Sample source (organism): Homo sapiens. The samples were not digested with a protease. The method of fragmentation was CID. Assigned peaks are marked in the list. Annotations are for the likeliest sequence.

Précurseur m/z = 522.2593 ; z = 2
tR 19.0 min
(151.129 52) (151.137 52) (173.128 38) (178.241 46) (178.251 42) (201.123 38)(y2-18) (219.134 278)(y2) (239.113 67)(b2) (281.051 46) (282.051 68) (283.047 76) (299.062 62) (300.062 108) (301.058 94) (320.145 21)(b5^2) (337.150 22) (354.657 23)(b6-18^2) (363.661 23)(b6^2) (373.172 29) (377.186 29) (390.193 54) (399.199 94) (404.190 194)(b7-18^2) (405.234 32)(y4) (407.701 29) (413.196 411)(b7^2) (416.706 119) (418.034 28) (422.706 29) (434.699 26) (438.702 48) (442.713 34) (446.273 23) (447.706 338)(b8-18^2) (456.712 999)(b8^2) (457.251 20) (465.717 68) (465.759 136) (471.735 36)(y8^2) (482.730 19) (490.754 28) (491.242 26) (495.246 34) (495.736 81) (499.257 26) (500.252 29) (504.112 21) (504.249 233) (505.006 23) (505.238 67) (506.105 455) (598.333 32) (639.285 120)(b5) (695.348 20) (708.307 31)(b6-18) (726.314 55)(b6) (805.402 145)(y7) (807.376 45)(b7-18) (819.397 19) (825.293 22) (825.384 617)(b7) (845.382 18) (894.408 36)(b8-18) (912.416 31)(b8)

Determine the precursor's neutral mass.
M = (m/z − 1.00728) × 2 = 1042.504 Da.

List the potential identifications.
THREDSVSL
Match confidence: very strong, 99%

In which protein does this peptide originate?
Transcription factor 12 (TCF12, Q99081), residues 468 to 476.

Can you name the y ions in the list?
y2, y4, y7 and y8.

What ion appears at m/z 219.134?
m/z 219.134 is y2: the last 2 residues (SL), charge 1+.

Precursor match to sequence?
A theoretical m/z of 522.2594 puts the error at -0.3 ppm.